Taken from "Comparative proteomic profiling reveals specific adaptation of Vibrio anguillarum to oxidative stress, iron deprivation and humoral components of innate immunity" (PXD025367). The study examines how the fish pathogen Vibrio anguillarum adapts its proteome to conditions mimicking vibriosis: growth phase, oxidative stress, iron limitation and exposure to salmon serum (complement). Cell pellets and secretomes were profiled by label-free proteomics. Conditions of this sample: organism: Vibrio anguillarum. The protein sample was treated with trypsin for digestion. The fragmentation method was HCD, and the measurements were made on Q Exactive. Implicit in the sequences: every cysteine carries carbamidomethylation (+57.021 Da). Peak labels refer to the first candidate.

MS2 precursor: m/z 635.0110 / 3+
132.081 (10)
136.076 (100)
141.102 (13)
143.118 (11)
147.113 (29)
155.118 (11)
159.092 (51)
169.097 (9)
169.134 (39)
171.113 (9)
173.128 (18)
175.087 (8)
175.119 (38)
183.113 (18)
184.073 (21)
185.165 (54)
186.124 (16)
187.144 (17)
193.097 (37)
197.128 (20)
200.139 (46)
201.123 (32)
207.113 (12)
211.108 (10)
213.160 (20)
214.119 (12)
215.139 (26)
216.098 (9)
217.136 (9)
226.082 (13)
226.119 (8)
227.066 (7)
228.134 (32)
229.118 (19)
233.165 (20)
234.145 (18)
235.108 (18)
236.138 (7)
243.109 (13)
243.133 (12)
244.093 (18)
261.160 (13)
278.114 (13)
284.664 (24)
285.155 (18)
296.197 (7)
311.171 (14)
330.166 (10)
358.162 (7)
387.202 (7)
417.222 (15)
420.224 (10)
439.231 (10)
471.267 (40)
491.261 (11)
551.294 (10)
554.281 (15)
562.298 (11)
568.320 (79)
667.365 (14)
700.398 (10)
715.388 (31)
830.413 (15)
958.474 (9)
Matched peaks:
- 175.119: y1 +R
- 471.267: y4 +PAQ
- 236.138: y4++
- 568.320: y5 +P
- 284.664: y5++
- 715.388: y6 +F
- 830.413: y7 +D
- 958.474: y8 +Q
- 228.134: b2 +NL
- 285.155: b3 +G
- 551.294: y5-NH3
- 211.108: b2-NH3
- 200.139: a2
Sequence: NLGLSFLSLQDFPPAQR - very strong
Modifications: none; Elemental formula: C87H135N23O25; Precursor error: +5.9 ppm; Explained intensity: 28%